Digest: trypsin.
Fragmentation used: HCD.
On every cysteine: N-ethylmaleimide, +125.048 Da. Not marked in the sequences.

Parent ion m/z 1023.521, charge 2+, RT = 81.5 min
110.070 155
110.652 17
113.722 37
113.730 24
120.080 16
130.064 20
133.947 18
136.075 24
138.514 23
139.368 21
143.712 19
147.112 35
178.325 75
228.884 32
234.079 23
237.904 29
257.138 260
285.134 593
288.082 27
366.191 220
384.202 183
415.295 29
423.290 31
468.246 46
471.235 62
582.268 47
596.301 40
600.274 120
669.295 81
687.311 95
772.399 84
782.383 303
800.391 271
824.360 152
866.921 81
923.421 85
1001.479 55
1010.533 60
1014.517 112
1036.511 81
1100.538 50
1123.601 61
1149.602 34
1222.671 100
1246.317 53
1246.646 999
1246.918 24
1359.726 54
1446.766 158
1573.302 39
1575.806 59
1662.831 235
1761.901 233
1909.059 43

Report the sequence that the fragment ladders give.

The precursor, m/z 1023.521 with charge state 2+, has neutral mass 2045.027 Da.

We read the y series from the C-terminus, starting from water plus a proton (19.018):
y1 147.112: +128.094 = K
y(n) 468.246: +321.134 = residues left unassigned
y(n) 596.301: +128.055 = Q
y(n) 824.360: +228.059 = C(+125.05)
y(n) 923.421: +99.061 = V
y(n) 1036.511: +113.090 = L/I
y(n) 1149.602: +113.091 = L/I
y(n) 1246.646: +97.044 = P
y(n) 1359.726: +113.080 = L/I
y(n) 1446.766: +87.040 = S
y(n) 1575.806: +129.040 = E
y(n) 1662.831: +87.025 = S
y(n) 1761.901: +99.070 = V
Step from the final y ion to the whole peptide (MH+): 284.13 = a gap that could be F + H

From the N-terminus, the b series, with one proton (1.007) as its origin:
b2 285.134: +284.127 = a gap that could be F + H
b3 384.202: +99.068 = V
b4 471.235: +87.033 = S
b5 600.274: +129.039 = E
b6 687.311: +87.037 = S
b7 800.391: +113.080 = L/I
b9 1010.533: +210.142 = a gap that could be L/I + P
b10 1123.601: +113.068 = L/I
b11 1222.671: +99.070 = V

What the steps support is (284.127 Da)VSESLPLLVCQ(321.134 Da)K; they leave the rest open. I and L are not distinguished.

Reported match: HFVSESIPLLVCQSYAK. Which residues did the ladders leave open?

284.127 Da is HF, whose residues add up to 284.127.
321.134 Da is SYA, whose residues add up to 321.132.
Peptide mass: 2045.029 Da (calculated).

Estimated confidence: 99%
Annotation: 147.112 y1; 468.246 y4; 596.301 y5; 824.360 y6; 923.421 y7; 1036.511 y8; 1149.602 y9; 1246.646 y10; 1359.726 y11; 1446.766 y12; 1575.806 y13; 1662.831 y14; 1761.901 y15; 285.134 b2; 384.202 b3; 471.235 b4; 600.274 b5; 687.311 b6; 800.391 b7; 1010.533 b9; 1123.601 b10; 1222.671 b11; 366.191 b3-18; 582.268 b5-18; 669.295 b6-18; 782.383 b7-18; 257.138 a2; 772.399 a7; 1014.517 prec-18^2; 110.070 H immonium; 120.080 F immonium; 136.075 Y immonium